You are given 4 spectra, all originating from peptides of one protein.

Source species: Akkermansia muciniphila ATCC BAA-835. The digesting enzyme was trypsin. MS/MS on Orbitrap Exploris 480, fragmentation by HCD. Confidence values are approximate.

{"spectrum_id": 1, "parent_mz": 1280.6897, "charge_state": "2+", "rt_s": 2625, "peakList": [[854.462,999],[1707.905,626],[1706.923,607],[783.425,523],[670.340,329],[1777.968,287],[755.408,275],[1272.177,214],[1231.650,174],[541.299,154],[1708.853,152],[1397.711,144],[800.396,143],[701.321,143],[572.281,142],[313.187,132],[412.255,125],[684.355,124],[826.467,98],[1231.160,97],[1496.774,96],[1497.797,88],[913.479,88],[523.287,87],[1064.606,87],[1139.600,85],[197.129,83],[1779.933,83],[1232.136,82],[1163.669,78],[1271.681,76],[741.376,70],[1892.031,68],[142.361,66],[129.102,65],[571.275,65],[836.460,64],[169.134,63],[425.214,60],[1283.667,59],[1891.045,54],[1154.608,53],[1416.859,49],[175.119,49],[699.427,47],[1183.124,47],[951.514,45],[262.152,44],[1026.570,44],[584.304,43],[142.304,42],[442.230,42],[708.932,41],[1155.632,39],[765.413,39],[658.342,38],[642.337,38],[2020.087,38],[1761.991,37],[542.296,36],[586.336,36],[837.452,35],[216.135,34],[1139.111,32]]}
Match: VPSKEEIAPIVNEQLIVEFYSR [0.99]
Fragment assignments: 175.12 = y1, 262.15 = y2, 425.21 = y3, 572.28 = y4, 701.32 = y5, 800.40 = y6, 913.48 = y7, 1026.57 = y8, 1154.61 = y9, 1283.67 = y10, 1397.71 = y11, 1496.77 = y12, 1706.92 = y14, 1777.97 = y15, 1891.05 = y16, 2020.09 = y17, 1139.11 = y19++, 1231.16 = y21++, 197.13 = b2, 412.26 = b4, 541.30 = b5, 670.34 = b6, 783.43 = b7, 854.46 = b8, 951.51 = b9, 1064.61 = b10, 1163.67 = b11, 523.29 = b5-H2O, 765.41 = b7-H2O, 836.46 = b8-H2O, 169.13 = a2, 826.47 = a8, 1271.68 = parent-H2O++, 1272.18 = parent-NH3++, 216.14 = internal SK, 313.19 = internal PSK, 442.23 = internal PSKE, 571.28 = internal PSKEE, 684.36 = internal PSKEEI

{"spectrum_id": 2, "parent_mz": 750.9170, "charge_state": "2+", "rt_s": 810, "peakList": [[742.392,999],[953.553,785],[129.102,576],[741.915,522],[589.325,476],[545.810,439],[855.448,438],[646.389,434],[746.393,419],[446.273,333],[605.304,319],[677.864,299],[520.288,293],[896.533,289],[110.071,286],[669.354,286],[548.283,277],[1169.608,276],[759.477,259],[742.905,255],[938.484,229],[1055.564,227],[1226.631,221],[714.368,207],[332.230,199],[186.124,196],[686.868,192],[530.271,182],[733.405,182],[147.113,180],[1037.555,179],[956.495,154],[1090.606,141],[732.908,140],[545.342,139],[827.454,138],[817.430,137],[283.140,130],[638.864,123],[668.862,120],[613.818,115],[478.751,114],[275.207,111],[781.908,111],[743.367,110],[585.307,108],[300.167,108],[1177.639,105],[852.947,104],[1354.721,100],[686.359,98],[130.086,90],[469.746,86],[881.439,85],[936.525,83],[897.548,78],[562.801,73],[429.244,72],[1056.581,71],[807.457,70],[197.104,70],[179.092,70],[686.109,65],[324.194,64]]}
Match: [Gln->pyro-Glu]-QLVSHGHITVNGKK [0.99]
Fragment assignments: 147.11 = y1, 275.21 = y2, 332.23 = y3, 446.27 = y4, 545.34 = y5, 646.39 = y6, 759.48 = y7, 896.53 = y8, 953.55 = y9, 1090.61 = y10, 545.81 = y10++, 1177.64 = y11, 589.33 = y11++, 638.86 = y12++, 324.19 = b3, 548.28 = b5, 605.30 = b6, 855.45 = b8, 956.50 = b9, 478.75 = b9++, 1055.56 = b10, 1169.61 = b11, 585.31 = b11++, 1226.63 = b12, 613.82 = b12++, 1354.72 = b13, 677.86 = b13++, 129.10 = y1-H2O, 130.09 = y1-NH3, 429.24 = y4-NH3, 936.53 = y9-NH3, 530.27 = b5-H2O, 938.48 = b9-H2O, 469.75 = b9-H2O++, 1037.56 = b10-H2O, 668.86 = b13-H2O++, 669.35 = b13-NH3++, 520.29 = a5, 827.45 = a8, 741.92 = parent-H2O++, 186.12 = internal GK, 300.17 = internal NGK, 110.07 = immonium H

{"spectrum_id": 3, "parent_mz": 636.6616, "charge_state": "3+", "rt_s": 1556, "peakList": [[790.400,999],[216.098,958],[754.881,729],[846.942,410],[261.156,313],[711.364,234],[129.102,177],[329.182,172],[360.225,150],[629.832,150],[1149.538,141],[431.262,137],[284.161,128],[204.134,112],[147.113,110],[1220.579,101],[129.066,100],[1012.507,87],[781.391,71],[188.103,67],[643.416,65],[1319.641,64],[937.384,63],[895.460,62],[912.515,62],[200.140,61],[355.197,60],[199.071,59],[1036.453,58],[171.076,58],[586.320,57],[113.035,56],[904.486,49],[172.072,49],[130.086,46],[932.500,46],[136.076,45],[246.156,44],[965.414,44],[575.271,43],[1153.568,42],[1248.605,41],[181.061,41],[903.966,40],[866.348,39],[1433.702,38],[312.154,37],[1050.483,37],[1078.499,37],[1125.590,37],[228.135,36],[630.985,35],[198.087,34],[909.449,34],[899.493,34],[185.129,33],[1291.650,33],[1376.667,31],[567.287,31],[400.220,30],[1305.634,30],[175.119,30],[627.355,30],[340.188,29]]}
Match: TNIASYSCRPGDVIAVGGK [0.99]
Fragment assignments: 147.11 = y1, 204.13 = y2, 261.16 = y3, 360.23 = y4, 431.26 = y5, 643.42 = y7, 912.52 = y10, 586.32 = y12++, 629.83 = y13++, 711.36 = y14++, 754.88 = y15++, 790.40 = y16++, 846.94 = y17++, 903.97 = y18++, 216.10 = b2, 329.18 = b3, 400.22 = b4, 129.10 = y1-H2O, 130.09 = y1-NH3, 781.39 = y16-H2O++, 198.09 = b2-H2O, 199.07 = b2-NH3, 312.15 = b3-NH3, 188.10 = a2, 630.99 = parent-NH3+++, 185.13 = internal IA, 200.14 = internal NI-CO, 228.14 = internal NI, 136.08 = immonium Y

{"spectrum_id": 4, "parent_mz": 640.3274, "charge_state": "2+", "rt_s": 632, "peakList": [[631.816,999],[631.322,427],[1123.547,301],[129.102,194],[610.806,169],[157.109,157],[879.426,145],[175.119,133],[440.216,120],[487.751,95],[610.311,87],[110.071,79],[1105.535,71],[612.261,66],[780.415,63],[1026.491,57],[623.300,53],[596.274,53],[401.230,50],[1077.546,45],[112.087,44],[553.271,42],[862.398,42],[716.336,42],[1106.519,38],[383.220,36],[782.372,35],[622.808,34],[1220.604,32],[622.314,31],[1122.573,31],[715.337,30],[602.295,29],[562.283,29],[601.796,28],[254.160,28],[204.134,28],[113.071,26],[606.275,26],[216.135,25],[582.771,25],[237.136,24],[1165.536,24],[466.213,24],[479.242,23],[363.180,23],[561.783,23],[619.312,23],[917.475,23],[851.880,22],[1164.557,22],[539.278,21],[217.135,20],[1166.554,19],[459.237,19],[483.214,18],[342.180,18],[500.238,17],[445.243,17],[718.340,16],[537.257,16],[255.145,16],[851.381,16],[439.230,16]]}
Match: RPFPPGQHGMR [0.99]
Fragment assignments: 175.12 = y1, 363.18 = y3, 500.24 = y4, 782.37 = y7, 879.43 = y8, 440.22 = y8++, 1026.49 = y9, 1123.55 = y10, 254.16 = b2, 401.23 = b3, 780.42 = b7, 917.48 = b8, 459.24 = b8++, 487.75 = b9++, 1105.54 = b10, 553.27 = b10++, 157.11 = y1-H2O, 483.21 = y4-NH3, 862.40 = y8-NH3, 1106.52 = y10-NH3, 237.14 = b2-NH3, 383.22 = b3-H2O, 479.24 = b9-NH3++, 1077.55 = a10, 631.32 = parent-H2O++, 631.82 = parent-NH3++, 342.18 = internal PFP, 439.23 = internal PFPP, 110.07 = immonium H, 112.09 = immonium R-NH3

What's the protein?
Small ribosomal subunit protein uS4 (rpsD, B2UNG3).

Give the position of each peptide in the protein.
RPFPPGQHGMR (29-39), QLVSHGHITVNGKK (113-126), TNIASYSCRPGDVIAVGGK (127-145), VPSKEEIAPIVNEQLIVEFYSR (182-203).

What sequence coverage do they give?
They cover 33% of the protein, 66 of its 203 residues.